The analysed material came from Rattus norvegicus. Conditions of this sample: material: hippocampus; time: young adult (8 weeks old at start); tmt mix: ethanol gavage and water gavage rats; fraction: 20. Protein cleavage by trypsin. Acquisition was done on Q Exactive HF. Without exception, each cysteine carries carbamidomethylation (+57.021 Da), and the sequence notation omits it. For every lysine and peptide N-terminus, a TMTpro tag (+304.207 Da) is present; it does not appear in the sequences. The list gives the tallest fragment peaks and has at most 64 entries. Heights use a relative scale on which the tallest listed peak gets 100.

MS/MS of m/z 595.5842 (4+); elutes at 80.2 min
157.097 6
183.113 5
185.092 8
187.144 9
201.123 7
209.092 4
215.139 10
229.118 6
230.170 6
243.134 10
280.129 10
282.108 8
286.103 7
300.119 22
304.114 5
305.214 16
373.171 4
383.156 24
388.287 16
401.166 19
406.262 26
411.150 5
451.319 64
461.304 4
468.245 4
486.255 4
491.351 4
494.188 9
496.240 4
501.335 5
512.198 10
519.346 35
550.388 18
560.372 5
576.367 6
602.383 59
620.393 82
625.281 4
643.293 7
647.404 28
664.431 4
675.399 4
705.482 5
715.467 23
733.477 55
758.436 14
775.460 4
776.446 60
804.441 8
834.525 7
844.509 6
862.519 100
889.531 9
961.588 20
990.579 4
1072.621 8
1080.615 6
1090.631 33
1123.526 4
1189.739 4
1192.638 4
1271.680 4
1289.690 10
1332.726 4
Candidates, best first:
  TITLEVEPSDTIEN[-17.0265]VK	70%
Fragment matches:
157.097 internal PS-CO
185.092 internal PS
187.144 internal IT-CO
201.123 internal EV-CO
215.139 internal IT
229.118 internal EV
243.134 internal LE
282.108 internal PSD-H2O
286.103 internal SDT-H2O
300.119 internal PSD
304.114 internal SDT
305.214 tag ion
401.166 internal PSDT
406.262 b1
451.319 y1
491.351 a2
501.335 b2-H2O
519.346 b2
550.388 y2
602.383 b3-H2O
620.393 b3
643.293 internal PSDTIE
647.404 y3
705.482 a4
715.467 b4-H2O
733.477 b4
758.436 y4-H2O
776.446 y4
834.525 a5
844.509 b5-H2O
862.519 b5
889.531 y5
961.588 b6
990.579 y6
1072.621 b7-H2O
1090.631 b7
1192.638 y8
1271.680 y9-H2O
1289.690 y9